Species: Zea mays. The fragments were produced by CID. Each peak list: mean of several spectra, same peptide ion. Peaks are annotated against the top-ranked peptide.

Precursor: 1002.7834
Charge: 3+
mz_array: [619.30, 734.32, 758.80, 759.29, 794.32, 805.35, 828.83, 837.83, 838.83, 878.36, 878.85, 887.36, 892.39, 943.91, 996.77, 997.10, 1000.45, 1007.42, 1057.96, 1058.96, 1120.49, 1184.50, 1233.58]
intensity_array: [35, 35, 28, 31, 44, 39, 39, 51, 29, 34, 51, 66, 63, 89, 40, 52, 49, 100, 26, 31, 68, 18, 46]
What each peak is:
619.30	y6
734.32	y7
805.35	y8
892.39	y9
1007.42	y10
1120.49	y11
1233.58	y12
1184.50	b9
758.80	b12(2+)
794.32	b13(2+)
837.83	b14(2+)
887.36	b15(2+)
943.91	b16(2+)
1000.45	b17(2+)
1057.96	b18(2+)
828.83	b14-18(2+)
878.36	b15-18(2+)
878.85	b15-17(2+)
996.77	precursor-18(3+)
997.10	precursor-17(3+)
759.29	b12(2+) M+1
Candidate peptides:
* LHFHDC[+57.0215]FVQGC[+57.0215]DASVLIDSADGNTAEK - 0.90
Modifications: carbamidomethylation on C6 and carbamidomethylation on C11
Monoisotopic mass: 3005.3284 Da
Intensity explained: 94%